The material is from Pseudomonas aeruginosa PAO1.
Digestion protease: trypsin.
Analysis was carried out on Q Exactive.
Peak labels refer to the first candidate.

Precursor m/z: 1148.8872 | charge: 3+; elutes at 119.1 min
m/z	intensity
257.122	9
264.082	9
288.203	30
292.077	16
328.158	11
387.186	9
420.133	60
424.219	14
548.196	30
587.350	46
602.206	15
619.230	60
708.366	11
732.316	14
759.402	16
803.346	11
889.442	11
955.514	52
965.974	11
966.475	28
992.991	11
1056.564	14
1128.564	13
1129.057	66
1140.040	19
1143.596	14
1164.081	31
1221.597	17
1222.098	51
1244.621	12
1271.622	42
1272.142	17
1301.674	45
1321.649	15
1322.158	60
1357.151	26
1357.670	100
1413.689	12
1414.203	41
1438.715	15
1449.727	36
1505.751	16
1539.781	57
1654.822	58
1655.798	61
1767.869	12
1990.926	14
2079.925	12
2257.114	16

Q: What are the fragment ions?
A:
288.203 → y2 +IR
587.350 → y5 +VAE
759.402 → y7 +GD
955.514 → y9 +PV
1056.564 → y10 +T
1143.596 → y11 +S
1301.674 → y13 +GT
1438.715 → y14 +H
1539.781 → y15 +T
1654.822 → y16 +N[Deamidated]
1767.869 → y17 +L
965.974 → y18++ +Y
1128.564 → y21++ +PID
1164.081 → y22++ +A
1221.597 → y23++ +D
1321.649 → y25++ +TV
1357.151 → y26++ +A
1413.689 → y27++ +L
292.077 → b2 +C[Carbamidomethyl]M
420.133 → b3 +Q
548.196 → b4 +Q
619.230 → b5 +A
732.316 → b6 +L
803.346 → b7 +A
602.206 → b5-NH3
264.082 → a2
257.122 → int(QQ)
328.158 → int(QQA)
387.186 → int(ATVD)

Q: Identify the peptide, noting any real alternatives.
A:
1. C[Carbamidomethyl]MQQALATVDAPIDYLN[Deamidated]THGTSTPVGDVAEIR, 95%

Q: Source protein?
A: 3-oxoacyl-[acyl-carrier-protein] synthase 1 (fabB, Q02K94), residues 278 to 309.

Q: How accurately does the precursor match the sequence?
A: Calculated m/z: 1148.8852; error: +1.8 ppm.

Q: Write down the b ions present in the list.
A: b2, b3, b4, b5, b6 and b7.